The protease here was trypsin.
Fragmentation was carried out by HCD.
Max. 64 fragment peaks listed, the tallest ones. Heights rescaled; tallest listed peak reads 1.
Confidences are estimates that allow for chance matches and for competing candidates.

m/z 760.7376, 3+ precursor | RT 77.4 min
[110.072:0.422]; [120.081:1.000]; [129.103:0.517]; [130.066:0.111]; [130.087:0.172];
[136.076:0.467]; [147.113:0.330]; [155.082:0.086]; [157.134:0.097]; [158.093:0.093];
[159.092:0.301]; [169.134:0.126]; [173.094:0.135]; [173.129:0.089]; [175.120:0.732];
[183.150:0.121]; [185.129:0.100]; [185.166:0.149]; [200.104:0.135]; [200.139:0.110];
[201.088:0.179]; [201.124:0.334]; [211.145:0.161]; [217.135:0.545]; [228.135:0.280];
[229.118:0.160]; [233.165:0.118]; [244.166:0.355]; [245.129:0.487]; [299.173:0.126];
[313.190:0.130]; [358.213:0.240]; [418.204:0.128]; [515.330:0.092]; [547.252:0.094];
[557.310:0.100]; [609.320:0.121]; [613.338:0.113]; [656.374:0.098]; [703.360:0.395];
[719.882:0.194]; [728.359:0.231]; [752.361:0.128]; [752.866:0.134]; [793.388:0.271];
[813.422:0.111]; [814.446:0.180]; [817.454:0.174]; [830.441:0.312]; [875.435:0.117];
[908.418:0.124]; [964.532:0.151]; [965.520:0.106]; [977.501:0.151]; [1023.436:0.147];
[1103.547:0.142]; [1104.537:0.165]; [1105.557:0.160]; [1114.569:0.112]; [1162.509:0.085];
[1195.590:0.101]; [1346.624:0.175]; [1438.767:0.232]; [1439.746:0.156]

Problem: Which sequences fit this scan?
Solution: PFLAQVWPGAVHFPDFLNPK
Certainty: very strong

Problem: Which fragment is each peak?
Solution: imm. H 110.072 | imm. F 120.081 | y1-H2O 129.103 | y1-NH3 130.087 | y1 147.113 | imm. W 159.092 | a2 217.135 | int. GAV 228.135 | y2 244.166 | b2 245.129 | int. AQV 299.173 | int. LAQ 313.190 | b3 358.213 | b5 557.310 | int. PGAVHF 609.320 | b6 656.374 | y13(2+) 719.882 | y7-NH3 813.422 | y7 830.441 | y9 1114.569

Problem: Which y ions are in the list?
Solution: y1, y2, y7, y9 and y13.

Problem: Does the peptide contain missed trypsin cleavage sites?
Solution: Missed cleavages: none.

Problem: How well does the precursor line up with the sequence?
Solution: The calculated m/z comes out at 760.7370, for an error of +0.8 ppm.

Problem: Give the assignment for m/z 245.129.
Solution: m/z 245.129 is b2: the first 2 residues (PF), charge 1+.